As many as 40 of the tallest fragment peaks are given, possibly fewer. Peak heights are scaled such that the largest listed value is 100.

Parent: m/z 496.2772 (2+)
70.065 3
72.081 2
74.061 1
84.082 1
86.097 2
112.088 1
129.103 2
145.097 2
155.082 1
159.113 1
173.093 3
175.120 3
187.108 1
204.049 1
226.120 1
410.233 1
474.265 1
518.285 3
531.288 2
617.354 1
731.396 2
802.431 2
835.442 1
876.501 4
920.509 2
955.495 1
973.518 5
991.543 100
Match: ATANVFRGR (strong)
Modifications: none
Formula: C42H70N16O12
Monoisotopic mass: 990.5359 Da
Intensity explained: 83%
Backbone bonds with an ion: 3 of 8
Protein's organism: Homo sapiens
Residues whose order the peaks leave open: A3-G8
Fragment matches: 175.120: y1; 410.233: y7^2+; 920.509: y8; 173.093: b2; 518.285: y4-NH3; 617.354: y5-NH3; 731.396: y6-NH3; 802.431: y7-NH3; 155.082: b2-H2O; 226.120: b3-H2O; 145.097: a2; 991.543: precursor; 72.081: immonium V; 74.061: immonium T; 112.088: immonium R-NH3

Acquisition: Derived from Homo sapiens. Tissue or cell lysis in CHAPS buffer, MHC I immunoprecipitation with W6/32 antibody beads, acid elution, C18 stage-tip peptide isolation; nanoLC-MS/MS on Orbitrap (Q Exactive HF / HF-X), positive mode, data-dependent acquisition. Recorded for this sample: extract: MHC class I immunoprecipitated peptides. The peptides went into the measurement without being digested by a protease.